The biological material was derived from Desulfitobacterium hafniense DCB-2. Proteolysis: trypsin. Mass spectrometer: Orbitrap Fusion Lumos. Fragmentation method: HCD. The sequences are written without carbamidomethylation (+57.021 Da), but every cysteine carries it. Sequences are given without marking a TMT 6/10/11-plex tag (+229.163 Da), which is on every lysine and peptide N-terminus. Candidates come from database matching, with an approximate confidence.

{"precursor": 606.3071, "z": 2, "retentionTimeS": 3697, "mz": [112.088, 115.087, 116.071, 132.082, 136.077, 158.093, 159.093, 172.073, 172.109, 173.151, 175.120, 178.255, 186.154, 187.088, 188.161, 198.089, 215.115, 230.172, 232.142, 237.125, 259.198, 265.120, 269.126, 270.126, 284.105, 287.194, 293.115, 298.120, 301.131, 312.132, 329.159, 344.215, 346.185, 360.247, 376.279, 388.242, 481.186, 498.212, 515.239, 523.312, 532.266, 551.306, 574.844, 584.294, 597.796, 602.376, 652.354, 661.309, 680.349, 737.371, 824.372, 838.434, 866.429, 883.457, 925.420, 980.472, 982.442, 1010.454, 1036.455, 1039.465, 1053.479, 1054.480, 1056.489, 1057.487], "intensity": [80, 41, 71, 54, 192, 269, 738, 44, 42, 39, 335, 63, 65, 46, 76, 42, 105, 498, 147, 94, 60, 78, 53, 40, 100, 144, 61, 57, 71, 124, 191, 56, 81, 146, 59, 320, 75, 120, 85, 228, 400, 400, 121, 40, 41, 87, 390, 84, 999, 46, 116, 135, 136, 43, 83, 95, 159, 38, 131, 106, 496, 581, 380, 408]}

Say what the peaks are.
175.120 (y1 +R), 232.142 (y2 +G), 346.185 (y3 +N), 532.266 (y4 +W), 661.309 (y5 +E), 824.372 (y6 +Y), 925.420 (y7 +T), 287.194 (b1 +G), 388.242 (b2 +T), 551.306 (b3 +Y), 680.349 (b4 +E), 866.429 (b5 +W), 980.472 (b6 +N), 158.093 (y1-NH3), 215.115 (y2-NH3), 329.159 (y3-NH3), 515.239 (y4-NH3), 259.198 (a1), 360.247 (a2), 523.312 (a3), 652.354 (a4), 838.434 (a5), 597.796 (p-NH3++), 172.073 (internal-NG), 237.125 (internal-TY-CO), 265.120 (internal-TY), 293.115 (internal-YE), 301.131 (internal-WN), 112.088 (imm. R-NH3), 136.077 (imm. Y), 159.093 (imm. W), 230.172 (cleaved tag)

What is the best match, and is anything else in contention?
GTYEWNGR
Reliability: 0.99

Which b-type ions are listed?
b1, b2, b3, b4, b5 and b6.